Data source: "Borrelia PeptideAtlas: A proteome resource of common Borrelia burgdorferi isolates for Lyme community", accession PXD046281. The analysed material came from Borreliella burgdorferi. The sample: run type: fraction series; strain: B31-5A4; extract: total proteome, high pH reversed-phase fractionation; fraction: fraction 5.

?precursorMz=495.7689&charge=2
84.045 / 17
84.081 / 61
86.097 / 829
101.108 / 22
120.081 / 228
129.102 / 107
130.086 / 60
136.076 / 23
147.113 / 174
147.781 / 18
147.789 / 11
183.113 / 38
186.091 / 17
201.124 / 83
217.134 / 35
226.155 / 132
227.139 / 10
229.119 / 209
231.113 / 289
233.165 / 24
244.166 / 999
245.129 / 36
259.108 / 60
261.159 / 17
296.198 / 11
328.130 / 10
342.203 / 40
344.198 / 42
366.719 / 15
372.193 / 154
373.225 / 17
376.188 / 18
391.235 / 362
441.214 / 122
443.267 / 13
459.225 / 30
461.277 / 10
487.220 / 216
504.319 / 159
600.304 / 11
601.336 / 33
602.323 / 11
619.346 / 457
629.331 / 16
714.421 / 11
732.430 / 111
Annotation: {"147.113": "y1", "244.166": "y2", "391.235": "y3", "504.319": "y4", "619.346": "y5", "732.430": "y6", "366.719": "y6^2", "259.108": "b2", "372.193": "b3", "487.220": "b4", "600.304": "b5", "129.102": "y1-H2O", "130.086": "y1-NH3", "226.155": "y2-H2O", "227.139": "y2-NH3", "373.225": "y3-H2O", "601.336": "y5-H2O", "602.323": "y5-NH3", "714.421": "y6-H2O", "84.045": "a1", "231.113": "a2", "344.198": "a3", "459.225": "a4", "201.124": "int(LD-CO)", "217.134": "int(FP-CO)", "229.119": "int(LD)", "233.165": "int(FL-CO)", "245.129": "int(FP)", "261.159": "int(FL)", "342.203": "int(LDL)", "376.188": "int(FLD)", "84.081": "imm K-NH3", "86.097": "imm L/I", "101.108": "imm K", "120.081": "imm F"}
Leading candidate: (pyro)-EFLDLFPK 99%
PTMs: cyclisation to pyroglutamate on the N-terminus
Theoretical neutral mass: 989.5222 Da
Precursor error: +1.0 ppm
Matched intensity: 95%
Neutral mass: 989.523 Da